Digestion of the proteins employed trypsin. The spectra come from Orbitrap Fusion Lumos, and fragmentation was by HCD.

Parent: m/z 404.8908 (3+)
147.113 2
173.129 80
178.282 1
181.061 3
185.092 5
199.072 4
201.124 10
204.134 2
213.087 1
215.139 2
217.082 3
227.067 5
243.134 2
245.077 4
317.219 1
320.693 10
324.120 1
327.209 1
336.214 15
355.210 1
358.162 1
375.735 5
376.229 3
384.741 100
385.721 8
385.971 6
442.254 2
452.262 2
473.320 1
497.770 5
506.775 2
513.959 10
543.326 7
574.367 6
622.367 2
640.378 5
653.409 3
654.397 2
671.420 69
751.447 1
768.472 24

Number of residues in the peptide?
The peptide is 11 residues long.

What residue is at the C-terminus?
K (lysine).

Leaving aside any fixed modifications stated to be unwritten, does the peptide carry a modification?
No reportable modification.

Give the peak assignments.
y1 at 147.113, y2 at 204.134, y3 at 317.219, y4 at 473.320, y5 at 574.367, y6 at 671.420, y6++ at 336.214, y7 at 768.472, y7++ at 384.741, y8++ at 442.254, y9++ at 506.775, b2 at 201.124, y6-H2O at 653.409, y6-NH3 at 654.397, y6-H2O++ at 327.209, y7-NH3 at 751.447, y7-H2O++ at 375.735, y7-NH3++ at 376.229, y9-H2O++ at 497.770, a2 at 173.129, DP-CO internal at 185.092, DP internal at 213.087, LE-CO internal at 215.139, ED-CO internal at 217.082, ED-H2O internal at 227.067, LE internal at 243.134, ED internal at 245.077, PTR internal at 355.210, LED internal at 358.162, PPTR internal at 452.262, PPTRIG internal at 622.367

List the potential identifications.
SLEDPPTRIGK
Estimated probability: 0.99